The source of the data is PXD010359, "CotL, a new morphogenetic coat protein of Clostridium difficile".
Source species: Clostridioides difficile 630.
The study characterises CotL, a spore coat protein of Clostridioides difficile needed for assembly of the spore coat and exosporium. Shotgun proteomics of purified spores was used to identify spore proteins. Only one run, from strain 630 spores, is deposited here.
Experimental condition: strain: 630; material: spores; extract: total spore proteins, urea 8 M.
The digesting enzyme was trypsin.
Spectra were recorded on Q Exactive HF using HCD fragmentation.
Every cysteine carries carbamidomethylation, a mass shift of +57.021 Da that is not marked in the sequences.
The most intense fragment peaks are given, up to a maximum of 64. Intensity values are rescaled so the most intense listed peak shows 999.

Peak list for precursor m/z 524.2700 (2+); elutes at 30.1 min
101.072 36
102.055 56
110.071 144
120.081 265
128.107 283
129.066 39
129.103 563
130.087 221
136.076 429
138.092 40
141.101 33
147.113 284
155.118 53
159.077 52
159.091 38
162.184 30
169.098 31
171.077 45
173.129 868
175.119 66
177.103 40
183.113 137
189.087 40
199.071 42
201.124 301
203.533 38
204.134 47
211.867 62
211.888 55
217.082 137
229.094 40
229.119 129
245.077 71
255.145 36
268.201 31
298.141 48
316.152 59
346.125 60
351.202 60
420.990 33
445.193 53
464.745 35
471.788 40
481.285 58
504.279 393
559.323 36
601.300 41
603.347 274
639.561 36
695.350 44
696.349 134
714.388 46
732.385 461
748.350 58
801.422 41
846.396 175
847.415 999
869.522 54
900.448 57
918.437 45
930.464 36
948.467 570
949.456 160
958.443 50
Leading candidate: VTDEVTREV 99%
PTMs: none
Molecular formula: C43H74N12O18
Mass error: +1.0 ppm
Explained intensity: 54%
Backbone bonds with an ion: 7 of 8
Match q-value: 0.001
Protein match: Spore coat protein (sipL, Q181G7)
Residues: 286-294
Protein's organism: Clostridioides difficile
Residues whose order the peaks leave open: T6-R7
Annotated peaks: [(504.279, "y4"), (603.347, "y5"), (732.385, "y6"), (847.415, "y7"), (948.467, "y8"), (201.124, "b2"), (316.152, "b3"), (445.193, "b4"), (801.422, "b7"), (930.464, "b8"), (229.119, "y2-H2O"), (714.388, "y6-H2O"), (183.113, "b2-H2O"), (298.141, "b3-H2O"), (173.129, "a2"), (189.087, "internal-TD-CO"), (199.071, "internal-TD-H2O"), (217.082, "internal-TD"), (245.077, "internal-DE"), (346.125, "internal-TDE"), (102.055, "imm. E")]